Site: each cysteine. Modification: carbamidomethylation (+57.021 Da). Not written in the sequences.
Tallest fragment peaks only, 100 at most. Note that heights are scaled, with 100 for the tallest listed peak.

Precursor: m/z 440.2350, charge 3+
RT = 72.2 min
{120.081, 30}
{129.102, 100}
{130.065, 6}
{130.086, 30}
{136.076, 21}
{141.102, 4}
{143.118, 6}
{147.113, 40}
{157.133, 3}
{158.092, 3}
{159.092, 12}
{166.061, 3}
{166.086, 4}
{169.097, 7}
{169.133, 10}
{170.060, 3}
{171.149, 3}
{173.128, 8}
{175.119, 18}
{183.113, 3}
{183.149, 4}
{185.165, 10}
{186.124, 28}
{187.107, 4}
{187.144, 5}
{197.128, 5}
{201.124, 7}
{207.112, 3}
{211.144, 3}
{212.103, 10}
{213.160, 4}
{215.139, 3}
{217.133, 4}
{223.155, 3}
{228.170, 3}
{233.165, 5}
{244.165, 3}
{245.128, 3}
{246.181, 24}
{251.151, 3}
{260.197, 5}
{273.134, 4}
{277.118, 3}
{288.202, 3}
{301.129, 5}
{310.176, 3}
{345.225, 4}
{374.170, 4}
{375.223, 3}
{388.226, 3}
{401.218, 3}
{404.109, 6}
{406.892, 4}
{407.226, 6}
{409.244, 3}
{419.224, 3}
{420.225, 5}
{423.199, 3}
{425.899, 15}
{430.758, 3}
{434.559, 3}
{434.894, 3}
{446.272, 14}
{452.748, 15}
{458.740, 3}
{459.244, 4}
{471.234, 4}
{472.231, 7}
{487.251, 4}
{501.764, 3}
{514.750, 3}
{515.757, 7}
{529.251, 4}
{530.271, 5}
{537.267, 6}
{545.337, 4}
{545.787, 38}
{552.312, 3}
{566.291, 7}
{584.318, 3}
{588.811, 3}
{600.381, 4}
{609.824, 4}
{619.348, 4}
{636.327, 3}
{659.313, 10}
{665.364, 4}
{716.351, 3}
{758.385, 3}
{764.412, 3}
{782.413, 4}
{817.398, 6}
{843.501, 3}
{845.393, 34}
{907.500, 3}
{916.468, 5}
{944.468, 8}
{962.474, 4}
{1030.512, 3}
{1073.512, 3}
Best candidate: [Carbamyl]-GKWERPFEVK [0.80]
Precursor neutral mass: 1317.683 Da
Peak annotations: y1-H2O = 129.102 | y1 = 147.113 | y8++ = 545.787 | F immonium = 120.081 | y1-NH3 = 130.086 | y2 = 246.181 | y7++ = 452.748 | W immonium = 159.092 | b2-NH3 = 212.103 | b7 = 944.468 | internal-WER = 472.231 | y9+++ iso1 = 407.226 | internal-ERPF = 530.271 | y5 = 619.348 | internal-PFE = 374.170 | y9+++ = 406.892 | y6++ = 388.226 | y5++ = 310.176 | y2-H2O = 228.170 | parent-NH3+++ iso1 = 434.894 | y3 = 375.223 | b8 = 1073.512 | parent-NH3+++ = 434.559

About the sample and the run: Recorded for this sample: organism: human gut microbiota; material: fecal microbes (stool). Proteins were digested with trypsin. Instrument used: Orbitrap Fusion. Fragmentation used: HCD.